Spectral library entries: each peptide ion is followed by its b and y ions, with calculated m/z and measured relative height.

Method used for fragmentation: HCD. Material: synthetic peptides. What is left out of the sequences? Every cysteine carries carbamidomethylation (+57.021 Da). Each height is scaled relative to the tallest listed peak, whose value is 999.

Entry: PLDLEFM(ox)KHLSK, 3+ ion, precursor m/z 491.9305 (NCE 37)
147.113 569 y1
211.144 420 b2
234.145 909 y2
242.648 50 y4^2
326.171 999 b3
347.229 360 y3
439.255 190 b4
453.747 100 y7^2
484.288 689 y4
518.268 90 y8^2
568.298 270 b5
574.810 110 y9^2
612.383 400 y5
632.324 130 y10^2
688.866 50 y11^2
715.366 60 b6
759.418 150 y6
906.487 200 y7
1035.529 160 y8
1148.613 30 y9

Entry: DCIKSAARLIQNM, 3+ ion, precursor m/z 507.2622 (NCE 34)
150.058 629 y1
264.101 360 y2
276.065 999 b2
389.149 170 b3
392.160 20 y3
451.729 390 b8^2
508.271 490 b9^2
517.244 20 b4
564.813 759 b10^2
604.276 70 b5
628.843 609 b11^2
675.313 30 b6
685.864 410 b12^2
902.451 40 b8
1015.535 50 b9
1128.619 40 b10

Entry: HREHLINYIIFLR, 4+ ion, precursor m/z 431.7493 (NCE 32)
175.119 140 y1
218.139 10 y3^2
280.638 70 b4^2
288.203 80 y2
294.167 10 b2
337.180 210 b5^2
393.722 160 b6^2
423.210 10 b3
435.271 390 y3
450.744 999 b7^2
532.275 350 b8^2
548.355 719 y4
560.269 130 b4
588.817 20 b9^2
645.359 10 b10^2
661.440 30 y5
673.353 70 b5
786.437 40 b6
900.480 80 b7
1063.543 10 b8

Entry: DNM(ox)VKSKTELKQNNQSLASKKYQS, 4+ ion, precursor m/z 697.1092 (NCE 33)
106.050 95 y1
230.077 428 b2
234.108 143 y2
370.701 190 y6^2
377.113 571 b3
397.172 48 y3
406.219 285 y7^2
460.729 48 b8^2
462.761 190 y8^2
476.181 143 b4
506.277 143 y9^2
525.267 428 y4
541.953 95 y14^3
549.610 143 b14^3
570.306 48 y10^2
579.648 190 y15^3
581.792 190 b10^2
592.297 190 b15^3
604.276 238 b5
621.307 238 b16^3
622.662 48 y16^3
627.328 48 y11^2
645.840 190 b11^2
653.362 333 y5
656.345 143 y17^3
659.002 95 b17^3
684.349 285 y12^2
709.869 143 b12^2
728.054 190 y19^3
740.394 761 y6
748.379 333 y13^2
766.891 95 b13^2
770.752 238 y20^3
803.775 143 y21^3
811.431 999 y7
812.426 619 y14^2
823.912 238 b14^2
851.443 95 b22^3
852.786 95 y22^3
868.968 95 y15^2
887.941 95 b15^2
924.515 333 y8
931.457 190 b16^2
933.489 143 y16^2
1011.547 285 y9
1049.493 95 b9

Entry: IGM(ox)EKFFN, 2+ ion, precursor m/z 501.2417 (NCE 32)
133.061 959 y1
171.113 400 b2
280.129 160 y2
318.148 110 b3
361.681 40 b6^2
416.189 40 y6^2
427.198 60 y3
447.191 80 b4
555.293 280 y4
575.286 90 b5
684.335 350 y5
722.354 210 b6
831.371 190 y6
869.423 180 b7
888.392 999 y7

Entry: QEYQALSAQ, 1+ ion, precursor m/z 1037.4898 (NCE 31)
147.076 283 y1
218.114 250 y2
258.108 782 b2
305.146 133 y3
418.230 166 y4
421.172 999 b3
549.230 366 b4
620.267 699 b5
733.352 200 b6

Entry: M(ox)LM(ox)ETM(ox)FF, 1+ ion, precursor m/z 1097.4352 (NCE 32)
261.127 669 b2
313.155 130 y2
408.162 999 b3
460.190 220 y3
537.205 400 b4
561.238 150 y4
638.252 380 b5
785.288 160 b6
837.316 70 y6
932.356 50 b7